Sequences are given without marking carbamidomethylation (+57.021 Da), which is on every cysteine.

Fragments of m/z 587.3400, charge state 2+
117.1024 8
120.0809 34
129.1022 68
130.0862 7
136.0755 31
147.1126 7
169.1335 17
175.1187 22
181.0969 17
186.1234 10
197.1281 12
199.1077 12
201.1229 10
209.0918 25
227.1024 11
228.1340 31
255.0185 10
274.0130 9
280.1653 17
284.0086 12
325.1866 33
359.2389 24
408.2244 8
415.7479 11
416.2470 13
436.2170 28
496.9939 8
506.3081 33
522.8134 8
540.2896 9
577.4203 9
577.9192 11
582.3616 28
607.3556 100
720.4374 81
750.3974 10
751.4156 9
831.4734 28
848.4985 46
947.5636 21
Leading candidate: EPVQLTFALR (confidence 90%)
Chemical formula: C54H88N14O15
Precursor mass error: +8.6 ppm
Intensity explained: 65%
Protein match: Proliferating cell nuclear antigen (PCNA, P12004)
Residues: 201-210
Taxon: Homo sapiens
Fragment annotation:
* 175.1187 = y1 +R
* 359.2389 = y3 +AL
* 506.3081 = y4 +F
* 607.3556 = y5 +T
* 720.4374 = y6 +L
* 848.4985 = y7 +Q
* 947.5636 = y8 +V
* 522.8134 = y9 2+ +P
* 227.1024 = b2 +EP
* 831.4734 = y7-NH3
* 415.7479 = y7-H2O 2+
* 209.0918 = b2-H2O
* 436.2170 = b4-H2O
* 199.1077 = a2
* 169.1335 = internal PV-CO
* 197.1281 = internal PV
* 228.1340 = internal VQ
* 325.1866 = internal PVQ
* 120.0809 = imm. F

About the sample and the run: The sample was obtained from Homo sapiens. Acquired with HCD fragmentation.